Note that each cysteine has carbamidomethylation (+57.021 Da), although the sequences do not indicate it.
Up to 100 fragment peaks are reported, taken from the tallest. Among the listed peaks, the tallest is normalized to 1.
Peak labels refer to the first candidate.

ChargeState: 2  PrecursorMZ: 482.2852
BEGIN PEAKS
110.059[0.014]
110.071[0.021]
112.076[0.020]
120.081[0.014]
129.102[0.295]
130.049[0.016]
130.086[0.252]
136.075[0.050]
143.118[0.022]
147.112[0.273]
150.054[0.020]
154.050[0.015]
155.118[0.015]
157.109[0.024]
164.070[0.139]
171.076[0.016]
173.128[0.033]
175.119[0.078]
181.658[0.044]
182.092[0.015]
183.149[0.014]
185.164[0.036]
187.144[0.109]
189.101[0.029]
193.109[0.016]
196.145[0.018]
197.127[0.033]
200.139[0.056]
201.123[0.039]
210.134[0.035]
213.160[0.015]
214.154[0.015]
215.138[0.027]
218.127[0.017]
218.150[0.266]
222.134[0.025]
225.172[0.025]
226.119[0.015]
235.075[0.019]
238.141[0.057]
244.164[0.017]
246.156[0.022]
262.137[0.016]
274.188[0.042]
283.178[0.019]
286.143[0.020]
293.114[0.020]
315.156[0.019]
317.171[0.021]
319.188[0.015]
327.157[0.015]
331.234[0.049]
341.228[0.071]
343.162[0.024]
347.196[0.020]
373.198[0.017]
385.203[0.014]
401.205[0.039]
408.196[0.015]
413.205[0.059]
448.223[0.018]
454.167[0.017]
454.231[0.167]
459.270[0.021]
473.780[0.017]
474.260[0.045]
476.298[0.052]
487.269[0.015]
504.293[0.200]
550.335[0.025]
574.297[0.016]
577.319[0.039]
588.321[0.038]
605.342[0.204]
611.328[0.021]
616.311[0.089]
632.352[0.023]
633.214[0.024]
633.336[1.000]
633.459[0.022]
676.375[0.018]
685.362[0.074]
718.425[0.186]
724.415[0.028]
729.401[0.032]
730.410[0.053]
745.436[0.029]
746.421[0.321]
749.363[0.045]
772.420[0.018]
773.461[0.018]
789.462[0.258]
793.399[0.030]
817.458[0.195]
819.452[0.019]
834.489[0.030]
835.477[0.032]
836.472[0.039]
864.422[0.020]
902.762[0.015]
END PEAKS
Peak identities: 147.112 [y1], 218.150 [y2], 331.234 [y3], 341.228 [b3], 504.293 [b4], 633.336 [b5], 317.171 [b5++], 746.421 [b6], 817.458 [b7], 129.102 [y1-H2O], 130.086 [y1-NH3], 200.139 [y2-H2O], 201.123 [y2-NH3], 487.269 [b4-NH3], 616.311 [b5-NH3], 729.401 [b6-NH3], 476.298 [a4], 605.342 [a5], 718.425 [a6], 789.462 [a7], 293.114 [internal YE], 136.075 [immonium Y]
Best match: RLAYEIAK
Conf.: high, 99%
Molecular formula: C44H74N12O12 | Theoretical neutral mass: 962.5549 Da | Error: +1.0 ppm | Share of listed intensity explained: 63% | Cleavages seen: 5 of 7 | Protein: Small ribosomal subunit protein bS6 (rpsF, P9WH31) | Precursor neutral mass: 962.556 Da

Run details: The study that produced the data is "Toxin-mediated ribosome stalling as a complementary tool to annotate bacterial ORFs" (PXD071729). Organism of origin: Mycobacterium tuberculosis H37Rv. Proteins were subjected to digestion with trypsin. MS used: Orbitrap Eclipse.